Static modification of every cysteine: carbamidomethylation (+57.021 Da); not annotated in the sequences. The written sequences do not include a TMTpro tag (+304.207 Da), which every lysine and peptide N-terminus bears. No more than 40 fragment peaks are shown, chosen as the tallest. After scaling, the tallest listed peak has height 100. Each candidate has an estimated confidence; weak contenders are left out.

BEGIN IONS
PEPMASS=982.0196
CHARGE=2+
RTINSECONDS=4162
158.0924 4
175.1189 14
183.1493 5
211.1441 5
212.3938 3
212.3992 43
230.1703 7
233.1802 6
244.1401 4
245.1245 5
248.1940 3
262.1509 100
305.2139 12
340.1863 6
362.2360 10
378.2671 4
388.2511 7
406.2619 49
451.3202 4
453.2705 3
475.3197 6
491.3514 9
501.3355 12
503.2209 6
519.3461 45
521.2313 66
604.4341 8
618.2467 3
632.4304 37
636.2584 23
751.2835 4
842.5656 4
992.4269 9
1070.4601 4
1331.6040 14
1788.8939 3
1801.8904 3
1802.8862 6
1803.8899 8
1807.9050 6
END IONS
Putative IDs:
1) TLLPLELQDDGSDSR, 0.99
Modifications: only the fixed ones | Formula: C77[13C]7H140N20[15N]2O31 | Theoretical neutral mass: 1962.0230 Da | Precursor error: +0.8 ppm | Bonds covered: 10 of 14 | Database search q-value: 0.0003 | From protein: Vacuolar protein sorting-associated protein 72 homolog (Vps72, F7FDV0) | Position in protein: 116-130 | Precursor neutral mass: 1962.025 Da
Peak assignments:
y2 262.1509
y5 521.2313
b1 406.2619
b2 519.3461
b3 632.4304
y6 636.2584
y1 175.1189
y12 1331.6040
b2-H2O 501.3355
intact tag 305.2139
y9 992.4269
a2 491.3514
a3 604.4341
int. PLE 340.1863
y5-H2O 503.2209
int. LP-CO 183.1493
y2-NH3 245.1245
int. LP 211.1441
y1-NH3 158.0924
b5 842.5656
y7 751.2835
a1 378.2671
y2-H2O 244.1401
y6-H2O 618.2467
int. LPLE 453.2705

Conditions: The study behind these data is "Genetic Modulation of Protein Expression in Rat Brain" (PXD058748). Organism: Rattus norvegicus. Recorded for this sample: material: whole brain. Enzyme: trypsin. These are HCD spectra acquired on Orbitrap Fusion.